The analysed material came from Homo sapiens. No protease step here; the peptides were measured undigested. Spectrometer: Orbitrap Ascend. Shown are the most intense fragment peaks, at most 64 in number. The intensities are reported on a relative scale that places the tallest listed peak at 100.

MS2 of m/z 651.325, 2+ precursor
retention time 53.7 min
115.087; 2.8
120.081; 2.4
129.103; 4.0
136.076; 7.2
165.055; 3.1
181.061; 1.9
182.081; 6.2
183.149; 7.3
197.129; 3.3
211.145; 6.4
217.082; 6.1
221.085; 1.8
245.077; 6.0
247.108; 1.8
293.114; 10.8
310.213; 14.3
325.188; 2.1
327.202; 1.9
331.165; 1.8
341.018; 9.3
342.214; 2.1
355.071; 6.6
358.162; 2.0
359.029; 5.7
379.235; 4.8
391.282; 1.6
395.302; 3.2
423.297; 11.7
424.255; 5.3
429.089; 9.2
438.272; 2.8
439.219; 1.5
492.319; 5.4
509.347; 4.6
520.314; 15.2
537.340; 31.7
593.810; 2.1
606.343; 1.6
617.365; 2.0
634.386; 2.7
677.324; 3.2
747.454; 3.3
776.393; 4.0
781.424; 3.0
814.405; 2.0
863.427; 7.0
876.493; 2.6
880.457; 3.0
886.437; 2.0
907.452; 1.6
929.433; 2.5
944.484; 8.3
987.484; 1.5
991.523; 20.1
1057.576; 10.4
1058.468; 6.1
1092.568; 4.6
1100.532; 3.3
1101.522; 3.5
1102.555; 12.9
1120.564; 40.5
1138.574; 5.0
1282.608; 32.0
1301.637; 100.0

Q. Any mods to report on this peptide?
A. No, none to report.

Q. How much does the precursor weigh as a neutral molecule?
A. The expression (m/z − 1.00728) × 2 evaluates to 1300.635 Da.

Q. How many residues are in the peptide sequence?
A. Residues: 10.

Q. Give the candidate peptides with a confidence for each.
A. DELYRVSKEY
Match confidence: 99%

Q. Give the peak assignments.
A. y1 = 182.081, y3 = 439.219, y6 = 781.424, y7 = 944.484, y8 = 1057.576, y9(2+) = 593.810, b2 = 245.077, b3 = 358.162, b5 = 677.324, b6 = 776.393, b7 = 863.427, b8 = 991.523, b9 = 1120.564, y2-H2O = 293.114, b9-H2O = 1102.555, a2 = 217.082, a9 = 1092.568, p = 1301.637, imm(Y) = 136.076

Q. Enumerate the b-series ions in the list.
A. b2, b3, b5, b6, b7, b8 and b9.

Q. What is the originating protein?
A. Tumor necrosis factor alpha-induced protein 8-like protein 2 (TNFAIP8L2, Q6P589), residues 40 to 49.

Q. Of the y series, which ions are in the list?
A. y1, y3, y6, y7, y8 and y9.